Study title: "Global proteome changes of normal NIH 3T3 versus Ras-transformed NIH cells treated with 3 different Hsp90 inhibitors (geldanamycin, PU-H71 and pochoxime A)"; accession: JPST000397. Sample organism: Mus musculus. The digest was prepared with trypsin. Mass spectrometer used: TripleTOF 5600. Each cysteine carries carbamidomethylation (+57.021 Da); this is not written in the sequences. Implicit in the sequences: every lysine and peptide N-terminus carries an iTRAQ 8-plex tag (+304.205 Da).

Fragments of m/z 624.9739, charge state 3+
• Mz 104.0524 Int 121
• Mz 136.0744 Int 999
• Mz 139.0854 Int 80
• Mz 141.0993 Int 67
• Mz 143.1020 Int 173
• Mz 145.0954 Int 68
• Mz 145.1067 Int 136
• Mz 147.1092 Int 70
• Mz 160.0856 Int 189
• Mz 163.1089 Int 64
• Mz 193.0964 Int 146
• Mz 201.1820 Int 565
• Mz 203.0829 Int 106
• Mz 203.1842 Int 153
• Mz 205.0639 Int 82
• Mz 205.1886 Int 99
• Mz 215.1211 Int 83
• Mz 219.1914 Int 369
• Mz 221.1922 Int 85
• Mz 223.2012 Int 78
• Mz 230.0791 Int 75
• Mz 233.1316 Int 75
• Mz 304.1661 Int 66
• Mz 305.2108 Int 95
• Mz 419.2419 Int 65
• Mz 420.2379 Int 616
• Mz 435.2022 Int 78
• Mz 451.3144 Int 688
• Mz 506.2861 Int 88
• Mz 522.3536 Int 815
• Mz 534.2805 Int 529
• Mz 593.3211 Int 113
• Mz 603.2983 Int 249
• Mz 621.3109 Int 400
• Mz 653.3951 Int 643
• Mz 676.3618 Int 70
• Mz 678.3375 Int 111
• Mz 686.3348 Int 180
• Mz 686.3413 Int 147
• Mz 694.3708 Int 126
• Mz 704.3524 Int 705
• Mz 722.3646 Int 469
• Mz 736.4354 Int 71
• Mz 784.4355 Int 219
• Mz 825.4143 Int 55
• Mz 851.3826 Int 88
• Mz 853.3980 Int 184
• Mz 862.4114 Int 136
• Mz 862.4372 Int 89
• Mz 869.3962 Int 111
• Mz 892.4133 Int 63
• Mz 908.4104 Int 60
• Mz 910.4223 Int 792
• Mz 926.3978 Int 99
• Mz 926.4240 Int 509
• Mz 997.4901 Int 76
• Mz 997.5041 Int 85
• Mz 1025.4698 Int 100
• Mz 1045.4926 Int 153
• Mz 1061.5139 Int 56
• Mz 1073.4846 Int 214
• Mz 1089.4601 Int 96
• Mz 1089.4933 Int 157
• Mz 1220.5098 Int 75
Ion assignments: 451.3144 = y1, 522.3536 = y2, 653.3951 = y3, 784.4355 = y4, 420.2379 = b1, 534.2805 = b2, 621.3109 = b3, 722.3646 = b4, 869.3962 = b5, 926.4240 = b6, 1089.4933 = b7, 1220.5098 = b8, 603.2983 = b3-H2O, 704.3524 = b4-H2O, 851.3826 = b5-H2O, 908.4104 = b6-H2O, 506.2861 = a2, 593.3211 = a3, 203.0829 = internal-MA, 205.0639 = internal-M[Oxidation]G, 104.0524 = imm(M), 136.0744 = imm(Y), 305.2108 = cleaved tag
ID: DNSTM[Oxidation]GYMMAK, 95%
Mods: oxidation on M5
Elemental formula: C64[13C]14H129N19[15N]2O25S3
Theoretical neutral mass: 1871.9041 Da
Error: -2.3 ppm
Intensity explained: 58%
Bonds covered: 10 of 10
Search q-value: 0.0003
Protein match: Heat shock protein HSP 90-beta (Hsp90ab1, P11499)
Taxon: Mus musculus